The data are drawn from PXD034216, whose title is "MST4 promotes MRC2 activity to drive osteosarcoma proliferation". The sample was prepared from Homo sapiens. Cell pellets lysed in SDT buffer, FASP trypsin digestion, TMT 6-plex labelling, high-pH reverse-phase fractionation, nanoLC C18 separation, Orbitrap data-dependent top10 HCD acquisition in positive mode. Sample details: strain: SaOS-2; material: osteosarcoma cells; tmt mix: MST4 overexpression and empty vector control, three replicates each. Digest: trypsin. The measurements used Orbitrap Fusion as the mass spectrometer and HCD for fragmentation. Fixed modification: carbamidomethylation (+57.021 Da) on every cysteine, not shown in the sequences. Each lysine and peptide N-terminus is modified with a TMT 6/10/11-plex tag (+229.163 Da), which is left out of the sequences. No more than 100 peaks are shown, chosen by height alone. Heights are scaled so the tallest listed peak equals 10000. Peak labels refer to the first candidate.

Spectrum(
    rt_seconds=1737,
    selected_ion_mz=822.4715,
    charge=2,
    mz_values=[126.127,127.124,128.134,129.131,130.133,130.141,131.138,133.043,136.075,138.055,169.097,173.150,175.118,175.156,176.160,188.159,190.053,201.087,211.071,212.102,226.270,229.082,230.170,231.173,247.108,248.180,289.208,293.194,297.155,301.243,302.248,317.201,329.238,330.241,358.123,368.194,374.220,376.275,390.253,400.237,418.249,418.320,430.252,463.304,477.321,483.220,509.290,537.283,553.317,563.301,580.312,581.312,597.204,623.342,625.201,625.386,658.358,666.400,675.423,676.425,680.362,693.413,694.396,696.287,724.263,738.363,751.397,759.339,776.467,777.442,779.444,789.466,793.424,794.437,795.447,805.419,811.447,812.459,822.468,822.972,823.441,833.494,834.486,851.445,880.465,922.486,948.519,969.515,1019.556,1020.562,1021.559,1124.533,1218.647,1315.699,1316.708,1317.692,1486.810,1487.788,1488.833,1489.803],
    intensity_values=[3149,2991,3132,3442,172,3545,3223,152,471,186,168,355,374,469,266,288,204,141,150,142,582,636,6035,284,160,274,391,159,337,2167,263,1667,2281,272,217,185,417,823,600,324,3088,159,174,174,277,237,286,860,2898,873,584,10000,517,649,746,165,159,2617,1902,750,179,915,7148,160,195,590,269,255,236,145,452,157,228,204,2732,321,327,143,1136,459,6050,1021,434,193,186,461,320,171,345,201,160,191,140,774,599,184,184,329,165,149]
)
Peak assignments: y1 (376.275) | y2 (477.321) | y4 (675.423) | y5 (776.467) | y6 (833.494) | y7 (948.519) | y8 (1019.556) | y10 (1218.647) | y11 (1315.699) | y11++ (658.358) | b1 (329.238) | b4 (625.386) | b6 (811.447) | b8 (969.515) | b7-NH3 (851.445) | a1 (301.243) | p++ (822.468) | cleaved tag (230.170) | tag reporter (126.127) | tag reporter (127.124) | tag reporter (128.134) | tag reporter (129.131) | tag reporter (130.133) | tag reporter (130.141) | tag reporter (131.138) | cleaved tag 13C (231.173) | a1 13C (302.248) | b1 13C (330.241) | y4 13C (676.425) | p++ 13C (822.972) | y8 13C (1020.562) | y8 13C2 (1021.559) | y11 13C (1316.708)
Possible peptides: {"VPAQAN(deam)GTPTTK": "very high"}
Mods: deamidation on N6
Chemical formula: C66[13C]8H124N16[15N]2O23
Calculated mass: 1642.9296 Da
Error: -0.7 ppm
Matched intensity: 43%
Cleavages seen: 9 of 11
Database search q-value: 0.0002
Source protein: Myb-binding protein 1A (MYBBP1A, Q9BQG0)
Residues: 1220-1231
Taxon: Homo sapiens